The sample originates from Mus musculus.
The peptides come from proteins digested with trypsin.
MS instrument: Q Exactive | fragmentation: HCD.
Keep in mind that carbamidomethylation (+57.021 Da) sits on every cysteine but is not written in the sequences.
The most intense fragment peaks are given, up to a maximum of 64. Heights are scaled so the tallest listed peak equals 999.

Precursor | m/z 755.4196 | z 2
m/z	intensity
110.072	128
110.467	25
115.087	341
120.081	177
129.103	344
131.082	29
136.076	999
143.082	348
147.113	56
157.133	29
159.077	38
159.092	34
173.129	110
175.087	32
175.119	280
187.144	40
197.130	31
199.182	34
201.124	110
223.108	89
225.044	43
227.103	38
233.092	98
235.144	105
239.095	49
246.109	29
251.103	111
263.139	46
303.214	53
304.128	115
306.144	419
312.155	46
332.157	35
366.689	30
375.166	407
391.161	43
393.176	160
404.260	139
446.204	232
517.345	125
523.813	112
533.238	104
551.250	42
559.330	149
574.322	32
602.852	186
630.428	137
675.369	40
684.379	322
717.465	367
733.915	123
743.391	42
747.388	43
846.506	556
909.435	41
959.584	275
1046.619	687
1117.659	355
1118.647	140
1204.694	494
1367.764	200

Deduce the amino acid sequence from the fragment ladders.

The precursor m/z of 755.4196 at charge 2+ translates to a neutral mass of 1508.825 Da.

We read the y series from the C-terminus, starting from water plus a proton (19.018):
y1 175.119: +156.101 = R
y2 303.214: +128.095 = K
y3 404.260: +101.046 = T
y4 517.345: +113.085 = L/I
y5 630.428: +113.083 = L/I
y6 717.465: +87.037 = S
y7 846.506: +129.041 = E
y8 959.584: +113.078 = L/I
y9 1046.619: +87.035 = S
y10 1117.659: +71.040 = A
y11 1204.694: +87.035 = S
y12 1367.764: +163.070 = Y
Remainder from the last y ion to MH+: 142.07 = a mass that would fit A + A

For the b series, read from the N-terminus and start from a proton (1.007):
b(n) 143.082: +142.075 = a mass that would fit A + A
b(n) 306.144: +163.062 = Y
b(n) 393.176: +87.032 = S
b(n) 551.250: +158.074 = maybe A + S, or G + T; order not shown

Putting the steps together: [gap 142.075]YSASLESLLTKR. This is not a full sequence. I and L are not distinguished.

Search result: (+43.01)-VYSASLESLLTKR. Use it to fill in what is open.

The gap of 142.075 is (+43.01)-V, calculated 142.074.
Calculated mass 1508.820 Da; observed 1508.825 Da.

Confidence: highly likely
Peak assignments: {"imm(Y)": 136.076, "y9": 1046.619, "y7": 846.506, "y11": 1204.694, "b2": 306.144, "b3-H2O": 375.166, "y6": 717.465, "y10": 1117.659, "b1": 143.082, "a1": 115.087, "y12 2+": 684.379, "y1": 175.119, "y8": 959.584, "b4-H2O": 446.204, "y12": 1367.764, "y11 2+": 602.852, "b3": 393.176, "y10 2+": 559.330, "y3": 404.260, "y5": 630.428, "y4": 517.345, "y9 2+": 523.813, "internal YS": 251.103, "internal SL": 201.124, "internal SL-CO": 173.129, "b5-H2O": 533.238, "internal YS-H2O": 233.092, "internal YS-CO": 223.108, "y2": 303.214, "b5": 551.250, "y12-H2O 2+": 675.369, "internal SA": 159.077, "internal SAS": 246.109, "internal SA-CO": 131.082}